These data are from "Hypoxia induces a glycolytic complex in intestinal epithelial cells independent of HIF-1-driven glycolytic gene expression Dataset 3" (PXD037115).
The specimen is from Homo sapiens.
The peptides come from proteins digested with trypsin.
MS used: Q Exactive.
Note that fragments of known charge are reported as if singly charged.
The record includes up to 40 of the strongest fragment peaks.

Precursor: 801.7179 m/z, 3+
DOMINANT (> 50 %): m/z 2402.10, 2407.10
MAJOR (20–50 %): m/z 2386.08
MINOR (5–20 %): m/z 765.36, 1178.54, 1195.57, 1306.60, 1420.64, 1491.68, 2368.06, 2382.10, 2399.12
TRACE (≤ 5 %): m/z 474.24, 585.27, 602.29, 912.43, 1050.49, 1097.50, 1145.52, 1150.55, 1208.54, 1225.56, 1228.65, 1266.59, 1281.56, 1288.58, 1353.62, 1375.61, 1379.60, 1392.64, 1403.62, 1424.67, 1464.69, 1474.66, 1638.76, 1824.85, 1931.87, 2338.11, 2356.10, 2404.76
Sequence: RHTIC(cam)SLDWRM(ox)GWGGGAAEAR
Match confidence: 60%
Alternatives: none of these (40%)
Observed mass: 2402.132 Da
Peaks accounted for:
b9++ 585.27
b12++ 765.36
y13-NH3 1403.62
y13 1420.64